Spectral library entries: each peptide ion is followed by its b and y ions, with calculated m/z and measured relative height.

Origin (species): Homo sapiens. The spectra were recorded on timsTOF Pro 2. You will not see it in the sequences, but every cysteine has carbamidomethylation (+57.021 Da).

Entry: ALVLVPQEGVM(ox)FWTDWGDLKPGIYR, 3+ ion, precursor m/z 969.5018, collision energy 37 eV
284.197	66	b3
397.281	54	b4
496.349	78	b5
593.402	51	b6
605.341	40	y5
660.341	100	y11++
710.865	32	y12++
733.436	34	y6
907.525	41	b9
1000.490	32	y16++
1018.568	14	y9
1204.647	22	y10
1206.078	66	y20++
1255.612	37	y21++
1312.154	27	y22++

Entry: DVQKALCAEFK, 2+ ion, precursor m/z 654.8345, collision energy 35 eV
294.181	70	y2
343.161	31	b3
423.224	39	y3
471.256	31	b4
494.261	53	y4
542.293	28	b5
654.292	42	y5
655.377	40	b6
767.376	55	y6
815.408	47	b7
838.413	100	y7
886.445	21	b8
966.508	24	y8
1015.488	26	b9
1094.566	13	y9
1162.556	34	b10

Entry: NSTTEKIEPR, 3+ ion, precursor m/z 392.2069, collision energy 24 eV
272.172	100	y2
331.161	30	b6++
401.214	52	y3
436.745	42	y7++
452.225	24	b8++
514.298	6	y4
642.393	55	y5
771.436	49	y6
872.484	34	y7

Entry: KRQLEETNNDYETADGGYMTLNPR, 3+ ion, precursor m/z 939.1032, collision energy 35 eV
272.172	19	y2
386.215	60	y3
447.729	32	y7++
499.299	39	y4
557.286	26	b9++
600.346	24	y5
614.799	71	b10++
648.306	26	y12++
655.389	27	b5
696.331	75	b11++
731.387	33	y6
760.852	74	b12++
784.431	11	b6
811.376	57	b13++
846.895	100	b14++
885.479	46	b7
894.450	20	y7
904.408	62	b15++
932.919	44	b16++
951.472	21	y8
961.430	35	b17++
999.522	30	b8
1008.493	29	y9
1042.961	23	b18++
1108.482	26	b19++
1113.565	19	b9
1123.520	37	y10
1159.005	24	b20++
1194.557	19	y11
1215.547	24	b21++
1228.592	19	b10
1272.569	43	b22++
1295.605	26	y12
1344.104	13	y23++
1391.655	44	b11
1424.647	16	y13
1520.698	5	b12
1587.711	9	y14

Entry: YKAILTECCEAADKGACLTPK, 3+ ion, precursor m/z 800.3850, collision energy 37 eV
244.166	50	y2
292.166	27	b2
345.186	61	y6++
363.203	30	b3
458.297	75	y4
476.287	37	b4
689.365	37	y6
710.832	85	y13++
746.387	45	y7
790.847	30	y14++
905.892	37	y16++
962.434	56	y17++
979.492	16	b8
989.508	18	y9
1018.976	58	y18++
1027.971	55	b18++
1054.495	100	y19++
1078.495	10	b19++
1118.542	11	y20++
1260.625	36	y12

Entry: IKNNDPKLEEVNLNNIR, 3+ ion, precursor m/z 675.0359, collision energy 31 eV
242.186	32	b2
356.229	27	b3
402.246	27	y3
462.269	36	b8++
470.272	12	b4
516.289	33	y4
585.299	57	b5
591.312	36	b10++
629.373	60	y5
640.846	54	b11++
671.378	42	y11++
682.352	42	b6
719.904	65	y12++
743.416	74	y6
777.418	39	y13++
810.447	24	b7
811.431	65	b14++
834.439	19	y14++
842.484	29	y7
891.461	100	y15++
923.531	39	b8
955.508	43	y16++
971.527	18	y8
1052.573	28	b9
1100.569	26	y9
1181.616	20	b10
1213.654	27	y10
1394.727	22	b12

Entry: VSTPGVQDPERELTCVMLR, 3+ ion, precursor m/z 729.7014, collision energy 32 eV
589.313	67	y9++
678.343	37	y5
702.360	100	y11++
704.857	100	b13++
755.381	65	b14++
759.874	31	y12++
779.390	54	y6
823.903	57	y13++
873.437	60	y14++
881.436	31	b9
892.474	29	y7
901.948	75	y15++
950.451	48	b17++
950.474	78	y16++
1000.998	46	y17++
1044.514	45	y18++

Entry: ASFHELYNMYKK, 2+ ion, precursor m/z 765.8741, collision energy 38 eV
275.208	40	y2
438.271	42	y3
443.204	28	b4
569.312	26	y4
572.246	100	b5
683.354	50	y5
685.330	44	b6
846.418	17	y6
848.394	31	b7
959.502	23	y7
962.437	34	b8
1088.544	38	y8
1093.477	32	b9
1225.603	15	y9
1256.541	38	b10
1384.635	13	b11

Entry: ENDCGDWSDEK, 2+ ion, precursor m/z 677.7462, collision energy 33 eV
359.120	43	b3
391.182	65	y3
478.214	99	y4
519.150	39	b4
664.294	97	y5
691.199	46	b6
779.321	15	y6
836.342	100	y7
996.373	41	y8
1111.400	46	y9

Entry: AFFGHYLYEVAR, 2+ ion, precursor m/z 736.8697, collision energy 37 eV
219.113	16	b2
345.224	16	y3
366.181	15	b3
423.203	24	b4
474.267	22	y4
560.262	57	b5
637.330	62	y5
723.325	19	b6
750.414	94	y6
836.409	24	b7
913.478	100	y7
999.472	14	b8
1050.537	12	y8
1107.558	11	y9
1128.515	15	b9
1254.627	19	y10
1401.695	13	y11

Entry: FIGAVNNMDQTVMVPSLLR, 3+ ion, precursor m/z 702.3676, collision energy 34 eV
401.287	30	y3
585.372	100	y5
602.330	23	b6
684.440	58	y6
815.481	71	y7
914.549	35	y8
962.440	96	b9
1015.597	56	y9
1143.655	30	y10

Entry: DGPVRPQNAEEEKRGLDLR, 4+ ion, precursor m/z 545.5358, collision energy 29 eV
288.203	100	y2
429.269	45	y7++
493.791	64	y8++
525.278	47	b5
558.312	69	y9++
573.336	39	y5
622.833	57	y10++
658.352	35	y11++
715.373	83	y12++
750.389	27	b7
827.929	26	y14++
864.432	24	b8
888.953	46	b16++